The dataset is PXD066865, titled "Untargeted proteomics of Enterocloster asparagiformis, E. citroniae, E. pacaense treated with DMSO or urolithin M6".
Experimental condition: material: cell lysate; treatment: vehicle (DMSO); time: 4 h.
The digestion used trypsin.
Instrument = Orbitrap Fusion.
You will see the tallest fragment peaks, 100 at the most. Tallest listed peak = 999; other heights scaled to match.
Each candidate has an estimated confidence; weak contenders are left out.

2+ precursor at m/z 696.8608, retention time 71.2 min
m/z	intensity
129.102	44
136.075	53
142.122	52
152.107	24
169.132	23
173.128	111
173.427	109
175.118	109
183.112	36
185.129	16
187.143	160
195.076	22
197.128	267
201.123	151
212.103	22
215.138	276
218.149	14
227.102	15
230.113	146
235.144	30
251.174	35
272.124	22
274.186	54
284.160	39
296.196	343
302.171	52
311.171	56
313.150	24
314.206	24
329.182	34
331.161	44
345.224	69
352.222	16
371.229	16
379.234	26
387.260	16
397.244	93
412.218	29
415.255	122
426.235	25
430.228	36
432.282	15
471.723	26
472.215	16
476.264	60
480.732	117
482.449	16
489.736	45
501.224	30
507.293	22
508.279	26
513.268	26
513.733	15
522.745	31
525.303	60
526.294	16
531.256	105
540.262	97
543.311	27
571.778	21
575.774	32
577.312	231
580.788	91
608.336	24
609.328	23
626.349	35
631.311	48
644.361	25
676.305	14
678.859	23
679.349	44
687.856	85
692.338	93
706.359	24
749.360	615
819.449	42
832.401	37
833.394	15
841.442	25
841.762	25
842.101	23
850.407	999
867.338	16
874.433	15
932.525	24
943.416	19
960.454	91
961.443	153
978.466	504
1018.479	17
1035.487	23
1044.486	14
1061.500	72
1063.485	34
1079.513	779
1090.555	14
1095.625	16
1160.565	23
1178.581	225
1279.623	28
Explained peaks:
TV-CO internal	173.128
y1	175.118
TV-H2O internal	183.112
a2	187.143
b2-H2O	197.128
TV internal	201.123
TQ-H2O internal	212.103
b2	215.138
TQ internal	230.113
y2	274.186
TVT-H2O internal	284.160
b3-H2O	296.196
TVT internal	302.171
VTQ-H2O internal	311.171
TQT-H2O internal	313.150
b3	314.206
VTQ internal	329.182
TQT internal	331.161
y3	345.224
a4	387.260
b4-H2O	397.244
b4	415.255
TVTQ internal	430.228
y4	476.264
y9-H2O++	480.732
y9++	489.736
b5-H2O	525.303
y10-H2O++	531.256
y10++	540.262
b5	543.311
y5	577.312
y11-H2O++	580.788
b6-H2O	626.349
y12-H2O++	631.311
b6	644.361
p-H2O++	687.856
y6	692.338
y7	749.360
y8-H2O	832.401
y8	850.407
y9-H2O	960.454
y9-NH3	961.443
y9	978.466
y10-H2O	1061.500
y10	1079.513
y11-H2O	1160.565
y11	1178.581
y12	1279.623
Proposed peptide: LTVTQTGDTMAVR
Certainty: 0.99
Mods: none | Elemental formula: C57H101N17O21S | Mass error: -0.6 ppm | Intensity explained: 84%